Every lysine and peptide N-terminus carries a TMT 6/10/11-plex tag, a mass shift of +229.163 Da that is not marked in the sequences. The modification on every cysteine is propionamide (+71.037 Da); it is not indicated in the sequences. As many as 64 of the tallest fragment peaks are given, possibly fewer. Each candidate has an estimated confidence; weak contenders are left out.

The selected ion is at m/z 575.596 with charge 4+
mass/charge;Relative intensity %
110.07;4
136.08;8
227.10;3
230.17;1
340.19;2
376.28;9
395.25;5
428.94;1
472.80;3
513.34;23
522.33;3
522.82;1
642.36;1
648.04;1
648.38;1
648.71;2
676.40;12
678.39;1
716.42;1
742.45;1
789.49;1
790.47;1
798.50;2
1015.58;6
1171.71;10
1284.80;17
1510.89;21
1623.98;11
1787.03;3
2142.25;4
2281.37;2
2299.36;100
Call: EKVEVQLPELYHK (high)
PTMs: only the fixed ones
Chemical formula: C98[13C]12H178N21[15N]3O28
Theoretical neutral mass: 2298.3556 Da
Explained intensity: 92%
Cleavages seen: 8 of 12
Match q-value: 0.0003
Protein match: Voltage-gated potassium channel subunit beta-1 (Kcnab1, P63143)
Residues: 257-269
Organism: Mus musculus
Observed mass: 2298.355 Da
Order taken from the database: E1-E4, P8-E9
Fragment annotation:
- 376.28: y1 +K
- 513.34: y2 +H
- 676.40: y3 +Y
- 789.49: y4 +L
- 395.25: y4 2+
- 1015.58: y6 +PE
- 472.80: b4 2+
- 522.33: b5 2+ +V
- 1171.71: b6 +Q
- 1284.80: b7 +L
- 1510.89: b9 +PE
- 1623.98: b10 +L
- 1787.03: b11 +Y
- 2299.36: prec
- 227.10: internal-PE
- 340.19: internal-LPE
- 110.07: imm(H)
- 136.08: imm(Y)
- 230.17: whole tag

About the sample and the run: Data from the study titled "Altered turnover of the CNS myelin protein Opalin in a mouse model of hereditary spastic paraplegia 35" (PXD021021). Origin (species): Mus musculus. Recorded for this sample: material: brain myelin; mixed conditions: wild type and FA2H knockout at 6, 13 and 17 months. Cleaved with trypsin. The instrument used was LTQ Orbitrap Velos. Fragments with a clear isotope pattern were recalculated as singly charged ions.